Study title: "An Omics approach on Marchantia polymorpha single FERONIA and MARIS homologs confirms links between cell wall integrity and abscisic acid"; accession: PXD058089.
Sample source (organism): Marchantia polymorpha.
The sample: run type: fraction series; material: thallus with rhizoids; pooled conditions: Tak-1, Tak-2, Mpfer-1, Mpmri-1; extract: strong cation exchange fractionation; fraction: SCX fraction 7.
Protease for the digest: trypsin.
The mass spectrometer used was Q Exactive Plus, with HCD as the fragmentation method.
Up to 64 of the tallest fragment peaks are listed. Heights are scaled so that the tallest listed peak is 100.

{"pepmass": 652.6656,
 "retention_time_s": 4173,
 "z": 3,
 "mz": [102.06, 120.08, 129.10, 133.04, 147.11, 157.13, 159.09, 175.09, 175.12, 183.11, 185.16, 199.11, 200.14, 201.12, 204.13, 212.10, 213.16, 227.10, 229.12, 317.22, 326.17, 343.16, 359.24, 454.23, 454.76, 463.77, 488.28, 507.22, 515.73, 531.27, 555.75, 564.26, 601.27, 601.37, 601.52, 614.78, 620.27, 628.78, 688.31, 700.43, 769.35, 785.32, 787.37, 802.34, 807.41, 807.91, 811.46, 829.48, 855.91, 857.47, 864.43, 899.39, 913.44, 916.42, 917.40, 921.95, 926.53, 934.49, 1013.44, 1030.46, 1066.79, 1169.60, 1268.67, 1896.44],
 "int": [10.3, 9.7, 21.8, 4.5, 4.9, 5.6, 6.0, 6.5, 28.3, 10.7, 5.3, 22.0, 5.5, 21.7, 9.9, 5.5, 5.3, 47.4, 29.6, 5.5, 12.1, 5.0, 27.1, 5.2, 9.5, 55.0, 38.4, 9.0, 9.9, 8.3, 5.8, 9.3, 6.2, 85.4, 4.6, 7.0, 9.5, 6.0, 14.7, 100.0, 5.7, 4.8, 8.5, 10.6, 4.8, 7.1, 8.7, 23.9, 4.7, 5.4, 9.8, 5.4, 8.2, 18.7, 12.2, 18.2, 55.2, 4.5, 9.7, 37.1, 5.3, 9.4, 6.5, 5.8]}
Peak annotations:
ion	m/z
y1	175.12
y3	359.24
y4	488.28
y5	601.37
y6	700.43
y7	829.48
y8	926.53
y8^2+	463.77
y10	1169.60
y11	1268.67
y15^2+	864.43
y16^2+	921.95
b2	229.12
b3	343.16
b6	688.31
b7	787.37
b8	916.42
b9	1030.46
b9^2+	515.73
b10^2+	564.26
b11^2+	628.78
y7-18	811.46
y8-18^2+	454.76
y16-17^2+	913.44
b8-17	899.39
b9-17	1013.44
b9-17^2+	507.22
b10-17^2+	555.75
b11-17^2+	620.27
a2	201.12
int(VL-28)	185.16
int(PE-28)	199.11
int(NP)	212.10
int(VL)	213.16
int(PE)	227.10
int(PEV)	326.17
imm E	102.06
imm C(cam)	133.04
Rank 1: LDNGC[Carbamidomethyl]KVENPEVLEAIR - 0.99
Mods: carbamidomethylation on C5
Chemical formula: C82H138N24O29S
Calculated mass: 1954.9782 Da
Mass error: -1.7 ppm
Share of listed intensity explained: 81%
Cleavages seen: 13 of 16
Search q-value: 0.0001
Residues whose order the peaks leave open: G4-K6, A15-I16